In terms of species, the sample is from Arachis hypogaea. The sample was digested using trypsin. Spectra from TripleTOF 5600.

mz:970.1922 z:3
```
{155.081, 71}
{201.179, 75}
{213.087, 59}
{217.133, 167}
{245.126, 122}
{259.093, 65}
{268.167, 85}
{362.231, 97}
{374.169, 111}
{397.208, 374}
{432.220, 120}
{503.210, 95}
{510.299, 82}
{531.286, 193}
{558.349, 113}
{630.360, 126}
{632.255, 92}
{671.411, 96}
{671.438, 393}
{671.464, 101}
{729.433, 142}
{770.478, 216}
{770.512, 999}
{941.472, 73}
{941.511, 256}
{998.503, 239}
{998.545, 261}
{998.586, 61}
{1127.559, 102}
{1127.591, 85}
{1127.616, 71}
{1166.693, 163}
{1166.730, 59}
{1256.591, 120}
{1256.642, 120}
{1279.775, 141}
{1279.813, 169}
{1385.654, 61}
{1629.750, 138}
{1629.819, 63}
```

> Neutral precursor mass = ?
2907.555 Da; that is (m/z − 1.00728) times 3.

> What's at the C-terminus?
R, that is, arginine.

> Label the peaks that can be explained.
| m/z | ion |
|---|---|
| 432.220 | y3 +QER |
| 531.286 | y4 +V |
| 630.360 | y5 +V |
| 729.433 | y6 +V |
| 941.511 | y8 +PD |
| 998.545 | y9 +G |
| 1127.559 | y10 +E |
| 1256.591 | y11 +E |
| 1385.654 | y12 +E |
| 1629.750 | y14 +PF |
| 362.231 | b1 +[iTRAQ8plex]-G |
| 558.349 | b3 +PV |
| 671.438 | b4 +L |
| 770.512 | b5 +V |
| 1166.693 | b9 |
| 1279.775 | b10 +L |
| 155.081 | int(PG) |
| 213.087 | int(PD) |
| 217.133 | int(PF-CO) |
| 245.126 | int(PF) |
| 259.093 | int(EE) |
| 268.167 | int(PGL) |
| 374.169 | int(PFE) |
| 397.208 | int(PGLE) |
| 503.210 | int(PFEE) |
| 632.255 | int(PFEEE) |

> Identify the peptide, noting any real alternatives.
[iTRAQ8plex]-GPVLVPGLELPFEEEGPDVVVQER
Conf.: 0.99
Alternative assignments: none close

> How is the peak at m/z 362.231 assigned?
m/z 362.231: b1, the first residue (G), charge 1+.

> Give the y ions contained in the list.
y3, y4, y5, y6, y8, y9, y10, y11, y12 and y14.

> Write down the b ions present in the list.
b1, b3, b4, b5, b9 and b10.

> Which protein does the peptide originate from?
CBM20 domain-containing protein (Ahy_B02g061162, A0A445AKG0), residues 365 to 388.